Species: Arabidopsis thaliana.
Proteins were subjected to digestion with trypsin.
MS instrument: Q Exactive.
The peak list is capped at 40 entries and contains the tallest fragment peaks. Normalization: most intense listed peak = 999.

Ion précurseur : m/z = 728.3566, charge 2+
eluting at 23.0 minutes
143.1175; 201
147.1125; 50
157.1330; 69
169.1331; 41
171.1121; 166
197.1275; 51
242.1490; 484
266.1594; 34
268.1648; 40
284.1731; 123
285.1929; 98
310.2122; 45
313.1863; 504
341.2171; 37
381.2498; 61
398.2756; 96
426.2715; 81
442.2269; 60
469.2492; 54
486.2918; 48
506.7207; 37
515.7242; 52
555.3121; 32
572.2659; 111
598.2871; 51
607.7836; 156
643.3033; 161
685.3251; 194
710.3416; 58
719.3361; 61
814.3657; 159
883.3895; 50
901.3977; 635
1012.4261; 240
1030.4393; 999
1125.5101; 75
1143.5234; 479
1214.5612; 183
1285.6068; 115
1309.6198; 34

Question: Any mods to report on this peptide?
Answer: No, nothing to report.

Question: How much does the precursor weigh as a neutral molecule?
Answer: Computed: 1454.699 Da. Method: (m/z − 1.00728) × 2.

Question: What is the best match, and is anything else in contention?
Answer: GLAAIESESENAHK, probability 0.99

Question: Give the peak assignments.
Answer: {"a(2)": 143.12, "y(1)": 147.11, "b(2)": 171.11, "b(3)": 242.15, "y(2)-H2O": 266.16, "y(2)": 284.17, "a(4)": 285.19, "b(4)": 313.19, "a(5)": 398.28, "b(5)": 426.27, "y(4)": 469.25, "y(9)-H2O^2": 506.72, "y(9)^2": 515.72, "b(6)": 555.31, "y(10)^2": 572.27, "y(5)": 598.29, "y(11)^2": 607.78, "y(12)^2": 643.30, "y(6)": 685.33, "y(7)": 814.37, "y(8)-H2O": 883.39, "y(8)": 901.40, "y(9)-H2O": 1012.43, "y(9)": 1030.44, "y(10)-H2O": 1125.51, "y(10)": 1143.52, "y(11)": 1214.56, "y(12)": 1285.61}

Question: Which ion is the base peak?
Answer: The identity of the m/z 1030.4393 peak is y(9): the last 9 residues (ESESENAHK), charge 1+.

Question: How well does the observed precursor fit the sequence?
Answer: Computed m/z 728.3573, giving -1.0 ppm error.

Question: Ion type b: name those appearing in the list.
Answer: b2, b3, b4, b5 and b6.